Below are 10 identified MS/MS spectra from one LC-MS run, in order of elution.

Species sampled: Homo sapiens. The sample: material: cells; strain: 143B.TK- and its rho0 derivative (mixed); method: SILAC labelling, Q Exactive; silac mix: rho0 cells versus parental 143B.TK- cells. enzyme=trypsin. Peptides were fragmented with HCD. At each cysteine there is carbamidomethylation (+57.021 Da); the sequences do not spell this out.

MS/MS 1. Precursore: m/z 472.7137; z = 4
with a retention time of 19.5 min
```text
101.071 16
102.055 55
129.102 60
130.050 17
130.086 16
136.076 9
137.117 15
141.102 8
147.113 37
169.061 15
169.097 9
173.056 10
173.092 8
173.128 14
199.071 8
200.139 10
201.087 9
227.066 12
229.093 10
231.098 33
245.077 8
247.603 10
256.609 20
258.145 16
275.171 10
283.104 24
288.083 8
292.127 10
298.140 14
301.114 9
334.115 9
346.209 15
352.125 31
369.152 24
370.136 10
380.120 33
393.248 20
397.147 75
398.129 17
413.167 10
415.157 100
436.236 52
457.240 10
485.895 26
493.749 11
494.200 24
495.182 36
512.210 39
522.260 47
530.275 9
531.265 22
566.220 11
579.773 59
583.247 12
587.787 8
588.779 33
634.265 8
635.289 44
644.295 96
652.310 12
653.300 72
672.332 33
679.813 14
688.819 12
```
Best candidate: EGNNPAEN[Deamidated]GDAKTDQAQK 0.99
PTMs: deamidation on N8
Fragment assignments: 415.157 is b4 | 644.295 is y12-H2O^2 | 397.147 is b4-H2O | 653.300 is y12^2 | 129.102 is y1-H2O | 579.773 is y11-H2O^2 | 102.055 is a1 | 436.236 is y8-H2O^2 | 522.260 is y10-H2O^2 | 512.210 is b5 | 147.113 is y1 | 495.182 is b5-NH3 | 588.779 is y11^2 | 672.332 is y6-H2O | 283.104 is b3-H2O | 494.200 is b5-H2O | 531.265 is y10^2 | 398.129 is b4-NH3 | 258.145 is y2-NH3 | 130.086 is y1-NH3 | 101.071 is immonium Q | 346.209 is y3 | 169.061 is b2-H2O | 298.140 is PAE internal | 679.813 is y13-H2O^2 | 227.066 is EN[Deamidated]-H2O internal | 583.247 is b6 | 688.819 is y13^2 | 566.220 is b6-NH3 | 493.749 is y9-H2O^2 | 229.093 is NN internal | 413.167 is PAEN[Deamidated] internal | 200.139 is AK internal | 173.056 is N[Deamidated]G internal | 275.171 is y2 | 457.240 is y4-NH3 | 169.097 is PA internal | 201.087 is AE internal | 301.114 is b3 | 245.077 is EN[Deamidated] internal | 141.102 is PA-CO internal | 288.083 is N[Deamidated]GD internal | 173.092 is AE-CO internal

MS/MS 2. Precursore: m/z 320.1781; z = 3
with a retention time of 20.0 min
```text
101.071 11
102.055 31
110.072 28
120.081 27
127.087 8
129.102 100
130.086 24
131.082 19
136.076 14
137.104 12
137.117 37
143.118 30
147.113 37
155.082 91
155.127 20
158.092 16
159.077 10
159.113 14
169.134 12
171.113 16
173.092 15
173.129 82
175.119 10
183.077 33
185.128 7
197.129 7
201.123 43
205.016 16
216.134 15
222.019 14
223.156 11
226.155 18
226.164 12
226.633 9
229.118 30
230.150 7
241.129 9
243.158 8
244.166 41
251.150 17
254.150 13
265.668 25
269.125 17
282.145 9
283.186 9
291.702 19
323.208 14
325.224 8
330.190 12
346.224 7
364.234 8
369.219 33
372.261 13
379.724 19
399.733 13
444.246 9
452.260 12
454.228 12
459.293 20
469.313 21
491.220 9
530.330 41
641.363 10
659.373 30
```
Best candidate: EAVEASKPK 0.99
PTMs: none
Fragment assignments: 129.102 is y1-H2O | 244.166 is y2 | 530.330 is y5 | 147.113 is y1 | 183.077 is b2-H2O | 102.055 is a1 | 659.373 is y6 | 265.668 is y5^2 | 130.086 is y1-NH3 | 459.293 is y4 | 379.724 is y7^2 | 226.155 is y2-H2O | 173.092 is a2 | 372.261 is y3 | 330.190 is y6^2 | 641.363 is y6-H2O | 282.145 is b3-H2O | 230.150 is y4^2

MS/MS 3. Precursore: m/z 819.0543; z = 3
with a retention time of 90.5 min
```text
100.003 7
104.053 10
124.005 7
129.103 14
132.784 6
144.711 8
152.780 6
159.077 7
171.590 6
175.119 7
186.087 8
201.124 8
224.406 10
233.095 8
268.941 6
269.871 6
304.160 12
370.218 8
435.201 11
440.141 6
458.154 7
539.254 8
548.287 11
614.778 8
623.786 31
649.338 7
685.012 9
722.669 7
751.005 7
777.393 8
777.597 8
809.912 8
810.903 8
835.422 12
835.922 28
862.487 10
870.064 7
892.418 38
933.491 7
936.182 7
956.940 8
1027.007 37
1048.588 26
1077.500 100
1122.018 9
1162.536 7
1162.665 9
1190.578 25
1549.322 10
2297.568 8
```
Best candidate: MTQEKLEESSTIGQDQTLMER at M+1 0.90
PTMs: none
Fragment assignments: 1077.500 is y9 | 892.418 is y7 | 623.786 is b11-H2O^2 | 1190.578 is y10 | 304.160 is y2 | 435.201 is y3 | 548.287 is y4 | 104.053 is immonium M | 539.254 is y9^2 | 233.095 is b2 | 777.393 is y6 | 186.087 is GQ internal | 649.338 is y5 | 175.119 is y1

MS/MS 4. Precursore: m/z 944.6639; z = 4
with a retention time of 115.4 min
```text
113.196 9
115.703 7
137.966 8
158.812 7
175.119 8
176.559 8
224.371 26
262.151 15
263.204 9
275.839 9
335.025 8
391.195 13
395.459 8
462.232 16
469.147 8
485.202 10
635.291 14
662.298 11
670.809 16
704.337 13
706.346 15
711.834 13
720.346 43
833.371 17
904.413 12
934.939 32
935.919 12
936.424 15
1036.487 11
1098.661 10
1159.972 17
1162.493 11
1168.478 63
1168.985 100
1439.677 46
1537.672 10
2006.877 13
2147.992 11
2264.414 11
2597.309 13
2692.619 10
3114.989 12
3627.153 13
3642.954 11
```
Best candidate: AKQEPEVNGGSGDAVPSGNEVSENMEEEAENQAESR at M+1 0.90
PTMs: none
Fragment assignments: 1168.985 is y21^2 M+1 | 1168.478 is y21^2 | 1439.677 is b15 | 720.346 is b15^2 | 1159.972 is y21-NH3^2 | 833.371 is y7 | 670.809 is b14^2 | 462.232 is y4 | 262.151 is y2 | 635.291 is b13^2 | 711.834 is b15-NH3^2 | 704.337 is y6 | 391.195 is y3 | 904.413 is y8 | 1162.493 is y10 | 662.298 is b14-NH3^2 | 485.202 is PSGNE internal | 175.119 is y1

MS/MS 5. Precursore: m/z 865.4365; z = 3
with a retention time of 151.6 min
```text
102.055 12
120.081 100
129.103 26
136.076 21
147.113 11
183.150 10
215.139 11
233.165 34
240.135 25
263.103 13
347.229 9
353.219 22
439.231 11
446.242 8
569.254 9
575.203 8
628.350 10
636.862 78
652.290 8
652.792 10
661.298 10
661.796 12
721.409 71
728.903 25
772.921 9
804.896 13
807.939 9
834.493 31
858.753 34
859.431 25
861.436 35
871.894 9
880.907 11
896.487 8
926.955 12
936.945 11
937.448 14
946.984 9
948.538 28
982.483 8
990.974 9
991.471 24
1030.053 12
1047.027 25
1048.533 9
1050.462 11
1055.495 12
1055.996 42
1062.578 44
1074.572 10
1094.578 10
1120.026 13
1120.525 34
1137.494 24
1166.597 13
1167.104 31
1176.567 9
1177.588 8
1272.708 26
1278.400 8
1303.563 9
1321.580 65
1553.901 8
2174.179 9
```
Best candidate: FDGSENRPFSPSPLNNISSTVTVK at M+1 0.90
PTMs: none
Fragment assignments: 120.081 is immonium F | 636.862 is y12^2 | 721.409 is y7 | 1321.580 is b12 | 1062.578 is y10 | 834.493 is y8 | 948.538 is y9 | 129.103 is y1-H2O | 1272.708 is y12 | 859.431 is precursor-NH3^3 | 728.903 is y14^2 | 1137.494 is b10 | 937.448 is b17^2 M+1 | 263.103 is b2 | 661.796 is b12^2 M+1 | 102.055 is immonium E | 215.139 is y4-NH3^2 | 147.113 is y1 | 439.231 is PLNN internal | 1050.462 is b9 | 936.945 is b17^2 | 652.792 is b12-H2O^2 M+1 | 661.298 is b12^2 | 628.350 is y12-NH3^2 | 569.254 is b10^2 | 1303.563 is b12-H2O | 871.894 is b16-NH3^2 | 347.229 is y3 | 652.290 is b12-H2O^2

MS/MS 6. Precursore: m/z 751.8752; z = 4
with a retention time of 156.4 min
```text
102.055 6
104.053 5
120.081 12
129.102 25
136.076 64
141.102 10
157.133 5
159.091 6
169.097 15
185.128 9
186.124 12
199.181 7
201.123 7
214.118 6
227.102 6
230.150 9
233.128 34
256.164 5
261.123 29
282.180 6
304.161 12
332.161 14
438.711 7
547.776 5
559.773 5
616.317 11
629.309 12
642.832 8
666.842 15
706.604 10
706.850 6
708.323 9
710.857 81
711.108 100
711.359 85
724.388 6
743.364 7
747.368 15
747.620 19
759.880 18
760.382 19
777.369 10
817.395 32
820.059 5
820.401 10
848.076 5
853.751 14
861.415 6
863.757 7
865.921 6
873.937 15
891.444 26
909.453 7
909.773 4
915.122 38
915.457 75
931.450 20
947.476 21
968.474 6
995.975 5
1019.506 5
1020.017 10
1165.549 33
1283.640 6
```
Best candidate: YPALTKPENQDIDWTLLEGETREER at M+1 0.90
PTMs: none
Fragment assignments: 711.108 is y24^4 M+1 | 711.359 is y24^4 M+2 | 710.857 is y24^4 | 915.457 is y23^3 M+1 | 136.076 is immonium Y | 915.122 is y23^3 | 233.128 is a2 | 1165.549 is y19^2 | 817.395 is y13^2 | 261.123 is b2 | 891.444 is y22^3 | 947.476 is y24^3 | 931.450 is y15^2 | 760.382 is y12^2 M+1 | 747.620 is precursor-NH3^4 M+1 | 759.880 is y12^2 | 169.097 is PA internal | 873.937 is y14^2 | 666.842 is y11^2 | 747.368 is precursor-NH3^4 | 332.161 is b3 | 853.751 is y21^3 | 629.309 is b11^2 | 304.161 is y2 | 616.317 is y10^2 | 820.401 is y20^3 M+1 | 777.369 is y19^3 | 141.102 is PA-CO internal | 185.128 is AL internal | 230.150 is TK internal | 743.364 is b13^2 | 438.711 is y7^2 | 159.091 is immonium W | 227.102 is PE internal | 102.055 is immonium E | 282.180 is PAL internal | 820.059 is y20^3 | 559.773 is y9^2 | 157.133 is AL-CO internal

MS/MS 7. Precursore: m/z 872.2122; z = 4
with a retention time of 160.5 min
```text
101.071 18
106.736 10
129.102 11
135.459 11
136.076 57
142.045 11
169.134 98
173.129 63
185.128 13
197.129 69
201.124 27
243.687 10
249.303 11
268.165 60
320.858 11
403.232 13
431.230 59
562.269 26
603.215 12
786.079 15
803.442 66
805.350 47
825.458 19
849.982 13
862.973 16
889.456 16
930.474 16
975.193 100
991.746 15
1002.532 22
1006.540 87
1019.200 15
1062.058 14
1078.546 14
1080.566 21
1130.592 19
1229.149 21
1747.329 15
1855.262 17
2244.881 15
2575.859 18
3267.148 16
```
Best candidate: PVAYMPASIVTSQQPAGHAIHVVQQAPTVTMVR at M+1 0.90
PTMs: none
Fragment assignments: 975.193 is y28^3 | 169.134 is a2 | 1006.540 is y19^2 | 197.129 is b2 | 803.442 is y7 | 173.129 is SI-CO internal | 268.165 is b3 | 431.230 is b4 | 136.076 is immonium Y | 201.124 is SI internal | 562.269 is b5 | 1002.532 is y9 | 825.458 is y15^2 | 1130.592 is b11 | 101.071 is immonium Q | 930.474 is b9 | 1062.058 is y20-NH3^2 | 185.128 is AI internal | 403.232 is a4

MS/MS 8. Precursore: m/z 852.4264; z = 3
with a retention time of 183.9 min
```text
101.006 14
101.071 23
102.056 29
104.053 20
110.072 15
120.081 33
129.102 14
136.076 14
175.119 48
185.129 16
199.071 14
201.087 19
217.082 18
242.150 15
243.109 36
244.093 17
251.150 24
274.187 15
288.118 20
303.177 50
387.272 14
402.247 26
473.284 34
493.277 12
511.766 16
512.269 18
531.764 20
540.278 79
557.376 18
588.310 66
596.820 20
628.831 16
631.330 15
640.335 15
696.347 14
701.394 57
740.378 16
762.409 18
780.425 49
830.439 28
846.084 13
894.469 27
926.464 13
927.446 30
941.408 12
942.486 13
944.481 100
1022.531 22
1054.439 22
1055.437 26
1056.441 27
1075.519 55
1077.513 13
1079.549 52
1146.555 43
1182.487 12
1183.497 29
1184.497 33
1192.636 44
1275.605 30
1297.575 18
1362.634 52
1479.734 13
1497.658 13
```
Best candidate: HLLESTVNQGLSEAMNELDAVQR at M+1 0.90
PTMs: none
Fragment assignments: 944.481 is y8 | 540.278 is b10^2 | 588.310 is y5 | 701.394 is y6 | 1075.519 is y9 | 1362.634 is y12 | 1079.549 is b10 | 303.177 is y2 | 780.425 is b7 | 175.119 is y1 | 1192.636 is b11 | 1146.555 is y10 | 243.109 is NQ internal | 473.284 is y4 | 1275.605 is y11 | 927.446 is b17^2 | 102.056 is immonium E | 830.439 is y7 | 894.469 is b8 | 402.247 is y3 | 251.150 is b2 | 101.071 is immonium Q | 1022.531 is b9 | 531.764 is b10-NH3^2 | 104.053 is immonium M | 288.118 is SEA internal | 596.820 is b11^2 | 201.087 is EA internal | 762.409 is b7-H2O | 512.269 is b9^2 M+1 | 217.082 is ES internal | 244.093 is NE internal | 740.378 is b14^2 | 511.766 is b9^2 | 640.335 is b12^2 | 110.072 is immonium H | 631.330 is b12-H2O^2 | 696.347 is b13-NH3^2 | 199.071 is ES-H2O internal | 1479.734 is b14 | 926.464 is y8-H2O | 846.084 is precursor-H2O^3 | 493.277 is b4

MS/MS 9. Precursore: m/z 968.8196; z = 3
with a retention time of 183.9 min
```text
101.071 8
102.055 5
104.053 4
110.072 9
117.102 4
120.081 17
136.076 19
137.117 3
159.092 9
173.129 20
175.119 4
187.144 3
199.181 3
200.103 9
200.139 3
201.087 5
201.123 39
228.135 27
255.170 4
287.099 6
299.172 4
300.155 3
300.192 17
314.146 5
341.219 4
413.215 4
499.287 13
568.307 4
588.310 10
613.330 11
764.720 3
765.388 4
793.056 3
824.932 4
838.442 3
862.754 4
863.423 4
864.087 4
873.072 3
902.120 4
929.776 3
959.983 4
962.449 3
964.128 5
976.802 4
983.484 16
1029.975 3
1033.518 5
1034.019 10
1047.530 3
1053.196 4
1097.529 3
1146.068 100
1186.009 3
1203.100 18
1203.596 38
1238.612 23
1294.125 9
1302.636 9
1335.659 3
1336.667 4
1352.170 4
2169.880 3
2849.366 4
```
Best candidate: SLVQANPEVAMDSIIHMTQHISPTQR at M+1 0.90
PTMs: none
Fragment assignments: 1146.068 is y20^2 | 201.123 is b2 | 228.135 is VQ internal | 1238.612 is y22^2 | 173.129 is a2 | 300.192 is b3 | 983.484 is y17^2 | 499.287 is b5 | 613.330 is b6 | 588.310 is y5 | 1302.636 is y23^2 | 200.103 is QA internal | 1294.125 is y23-NH3^2 | 110.072 is immonium H | 101.071 is immonium Q | 314.146 is QAN internal | 102.055 is immonium E | 175.119 is y1 | 824.932 is y14^2 | 341.219 is LVQ internal | 104.053 is immonium M | 1352.170 is y24^2 | 299.172 is VQA internal | 1336.667 is y11 M+1 | 413.215 is VQAN internal | 200.139 is VQ-CO internal | 1335.659 is y11 | 300.155 is EVA internal

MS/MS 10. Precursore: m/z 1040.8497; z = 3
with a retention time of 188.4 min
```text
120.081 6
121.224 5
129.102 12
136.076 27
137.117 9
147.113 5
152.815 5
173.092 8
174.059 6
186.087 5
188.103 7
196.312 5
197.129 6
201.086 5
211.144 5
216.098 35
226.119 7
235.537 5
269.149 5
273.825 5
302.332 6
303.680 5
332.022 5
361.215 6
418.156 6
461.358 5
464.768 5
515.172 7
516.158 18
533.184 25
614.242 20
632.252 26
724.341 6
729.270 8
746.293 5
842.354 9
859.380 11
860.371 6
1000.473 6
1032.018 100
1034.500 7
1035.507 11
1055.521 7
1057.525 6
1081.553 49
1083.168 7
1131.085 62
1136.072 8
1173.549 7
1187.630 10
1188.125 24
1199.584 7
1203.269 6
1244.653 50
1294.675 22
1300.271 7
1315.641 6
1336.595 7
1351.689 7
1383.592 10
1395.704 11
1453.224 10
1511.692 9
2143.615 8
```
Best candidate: NTDSDVNLVVPLEVIKGDHEFTDYMIR at M+1 0.90
PTMs: none
Fragment assignments: 1032.018 is y17^2 | 1131.085 is y19^2 | 1244.653 is y21^2 | 1081.553 is y18^2 | 216.098 is b2 | 136.076 is immonium Y | 632.252 is b6 | 533.184 is b5 | 1188.125 is y20^2 M+1 | 614.242 is b6-H2O | 516.158 is b5-NH3 | 859.380 is b8 | 1187.630 is y20^2 | 1383.592 is y11 | 1511.692 is y12 | 842.354 is b8-NH3 | 729.270 is b7-NH3 | 188.103 is a2 | 1351.689 is y23^2 | 1034.500 is precursor-H2O^3 | 515.172 is b5-H2O | 1057.525 is b10 | 418.156 is b4 | 197.129 is VP internal | 120.081 is immonium F | 746.293 is b7 | 211.144 is PL internal